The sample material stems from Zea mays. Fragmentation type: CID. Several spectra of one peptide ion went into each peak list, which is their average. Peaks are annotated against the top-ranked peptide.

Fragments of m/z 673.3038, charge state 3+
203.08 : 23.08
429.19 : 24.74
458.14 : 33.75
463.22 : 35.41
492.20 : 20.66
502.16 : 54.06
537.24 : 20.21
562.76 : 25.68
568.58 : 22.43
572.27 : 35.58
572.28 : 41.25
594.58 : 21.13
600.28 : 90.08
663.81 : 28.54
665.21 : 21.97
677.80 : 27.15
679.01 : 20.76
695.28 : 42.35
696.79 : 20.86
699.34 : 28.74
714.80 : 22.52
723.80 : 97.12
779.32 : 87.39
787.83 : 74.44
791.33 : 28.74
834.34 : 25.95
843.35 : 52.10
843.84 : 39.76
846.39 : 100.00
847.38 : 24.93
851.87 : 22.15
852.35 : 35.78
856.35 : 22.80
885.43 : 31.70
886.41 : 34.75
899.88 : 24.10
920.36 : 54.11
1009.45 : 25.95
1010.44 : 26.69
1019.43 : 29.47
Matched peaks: 463.22: y5, 600.28: y6 +H, 699.34: y7 +V, 885.43: y8 +W, 537.24: y10++ +GM, 695.28: y13++ +DNS, 723.80: y14++ +G, 787.83: y15++ +Q, 851.87: y16++ +Q, 203.08: b2 +MA, 572.28: b5 +LQQ, 714.80: y14-H2O++, 779.32: y15-NH3++, 843.35: y16-NH3++, 899.88: y17-NH3++, 1009.45: p++, 843.84: y16-NH3++ isotope
Ranked matches:
  MALQQGDNSGMWVHGSGSR [99%]
Chemical formula: C82H128N28O28S2
Calculated monoisotopic mass: 2016.8894 Da
Backbone bonds with an ion: 10 of 18